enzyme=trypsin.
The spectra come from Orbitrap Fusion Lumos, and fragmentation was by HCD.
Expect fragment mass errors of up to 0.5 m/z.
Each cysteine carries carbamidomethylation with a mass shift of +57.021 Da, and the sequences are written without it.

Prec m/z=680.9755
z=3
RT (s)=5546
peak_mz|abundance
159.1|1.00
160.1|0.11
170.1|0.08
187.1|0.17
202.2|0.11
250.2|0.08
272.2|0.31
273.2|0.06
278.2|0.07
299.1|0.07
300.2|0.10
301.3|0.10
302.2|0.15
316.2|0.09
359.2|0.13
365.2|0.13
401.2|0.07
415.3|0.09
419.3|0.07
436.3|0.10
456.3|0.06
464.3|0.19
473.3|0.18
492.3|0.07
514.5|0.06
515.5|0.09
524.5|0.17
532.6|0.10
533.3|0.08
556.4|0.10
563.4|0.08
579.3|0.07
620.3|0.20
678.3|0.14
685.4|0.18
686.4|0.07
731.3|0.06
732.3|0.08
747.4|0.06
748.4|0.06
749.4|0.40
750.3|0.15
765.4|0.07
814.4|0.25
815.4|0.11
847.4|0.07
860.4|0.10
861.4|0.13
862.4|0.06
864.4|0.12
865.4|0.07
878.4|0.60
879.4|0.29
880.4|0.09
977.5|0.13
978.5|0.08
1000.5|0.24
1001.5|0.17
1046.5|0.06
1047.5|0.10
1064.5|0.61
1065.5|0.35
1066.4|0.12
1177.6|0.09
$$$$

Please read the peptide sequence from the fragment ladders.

The precursor sits at m/z 680.9755 with charge 3+, so the neutral mass is 2039.905 Da.

The y ions, taken from the C-terminus, build up from water plus a proton (19.018):
y2 272.2: +253.2 = a gap that may be P + R (this step gives no order)
y3 359.2: +87.0 = S
y4 473.3: +114.1 = N
y5 620.3: +147.0 = tentatively F, or M(+15.99)
y6 749.4: +129.1 = E
y7 878.4: +129.0 = E
y8 1064.5: +186.1 = W
y9 1177.6: +113.1 = L/I
Subtracting the last y ion from MH+: 863.3 = residues left unassigned

b-ion series, N-terminus onward, starting at 1.007 (a proton):
b? 187.1: +186.1 = a gap that may be W, or A + D, or E + G, or S + V (this step gives no order)
b? 301.3: +114.2 = N
b? 464.3: +163.0 = Y
b? 563.4: +99.1 = V
b? 678.3: +114.9 = D
b? 864.4: +186.1 = W
b? 977.5: +113.1 = L/I

Putting the steps together: <186.1>NYVDWLWEE<147.0>NS<253.2>. This is not a full sequence. I and L are not distinguished.

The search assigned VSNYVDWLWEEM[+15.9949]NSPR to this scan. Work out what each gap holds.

186.1 = VS (calculated 186.100)
147.0 = M[+15.9949] (calculated 147.035)
253.2 = PR (calculated 253.154)
Peptide mass: 2039.905 Da (calculated).

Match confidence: confident, 99%
Peak identities:
mz,ion
159.1,immonium W
187.1,b2
272.2,y2
301.3,b3
359.2,y3
436.3,a4
456.3,y4-NH3
464.3,b4
473.3,y4
532.6,y8 2+
563.4,b5
620.3,y5
678.3,b6
732.3,y6-NH3
749.4,y6
750.3,y6 M+1
847.4,b7-NH3
860.4,y7-H2O
861.4,y7-NH3
862.4,y7-NH3 M+1
864.4,b7
865.4,b7 M+1
878.4,y7
879.4,y7 M+1
977.5,b8
978.5,b8 M+1
1046.5,y8-H2O
1047.5,y8-NH3
1064.5,y8
1065.5,y8 M+1
1177.6,y9